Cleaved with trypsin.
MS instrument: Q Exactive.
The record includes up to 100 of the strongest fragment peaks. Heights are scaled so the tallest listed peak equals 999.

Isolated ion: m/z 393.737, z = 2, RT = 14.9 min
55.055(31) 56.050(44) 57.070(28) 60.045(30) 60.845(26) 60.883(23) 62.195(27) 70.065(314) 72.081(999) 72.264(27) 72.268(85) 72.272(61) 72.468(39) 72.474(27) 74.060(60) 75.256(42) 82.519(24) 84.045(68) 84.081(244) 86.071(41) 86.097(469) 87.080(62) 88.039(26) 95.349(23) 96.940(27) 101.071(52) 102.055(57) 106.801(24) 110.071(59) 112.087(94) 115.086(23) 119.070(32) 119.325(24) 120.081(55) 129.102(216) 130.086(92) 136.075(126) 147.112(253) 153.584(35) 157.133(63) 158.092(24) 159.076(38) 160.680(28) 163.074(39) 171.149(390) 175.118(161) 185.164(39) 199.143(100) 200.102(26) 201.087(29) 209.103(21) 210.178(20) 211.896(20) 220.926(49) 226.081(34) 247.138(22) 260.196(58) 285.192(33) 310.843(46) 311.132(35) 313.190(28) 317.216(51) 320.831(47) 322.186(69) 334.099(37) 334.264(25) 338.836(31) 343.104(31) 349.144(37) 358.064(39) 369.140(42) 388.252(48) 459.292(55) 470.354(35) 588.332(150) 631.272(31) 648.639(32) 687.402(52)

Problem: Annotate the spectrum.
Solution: y(1) (147.112), y(2) (260.196), y(3) (317.216), y(4) (388.252), y(5) (459.292), y(6) (588.332), y(7) (687.402), b(2) (199.143), y(1)-H2O (129.102), y(1)-NH3 (130.086), a(2) (171.149), int(AAG) (200.102), int(EA) (201.087), immonium V (72.081), immonium E-H2O (84.045), immonium K-NH3 (84.081), immonium L/I (86.097), immonium E (102.055)

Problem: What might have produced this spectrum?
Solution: VVEAAGLK - very strong, 99%

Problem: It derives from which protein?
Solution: UDP-N-acetylenolpyruvoylglucosamine reductase (murB, A0A0K2G802), residues 250 to 257.